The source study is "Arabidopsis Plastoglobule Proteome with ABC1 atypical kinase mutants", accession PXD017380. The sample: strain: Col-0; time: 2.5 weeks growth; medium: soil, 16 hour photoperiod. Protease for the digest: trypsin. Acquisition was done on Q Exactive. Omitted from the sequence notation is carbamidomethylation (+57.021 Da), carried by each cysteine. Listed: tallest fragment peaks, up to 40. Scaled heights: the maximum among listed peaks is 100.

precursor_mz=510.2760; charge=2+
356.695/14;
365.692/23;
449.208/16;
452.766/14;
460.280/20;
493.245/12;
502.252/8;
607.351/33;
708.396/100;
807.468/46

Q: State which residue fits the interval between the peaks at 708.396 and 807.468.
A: It works out to 99.072, which fits valine (V) (residue mass 99.068).

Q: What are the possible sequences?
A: DPVTFAELK [99%]

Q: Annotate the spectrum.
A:
708.40 y6
807.47 y7
607.35 y5
460.28 y4
449.21 internal-TFAE
452.77 y8(2+)

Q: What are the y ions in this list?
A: y4, y5, y6, y7 and y8.

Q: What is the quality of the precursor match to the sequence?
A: theoretical_mz=510.2740; error=+3.9 ppm.

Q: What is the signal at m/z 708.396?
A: m/z 708.396, ion y6, the last 6 residues (TFAELK), charge 1+.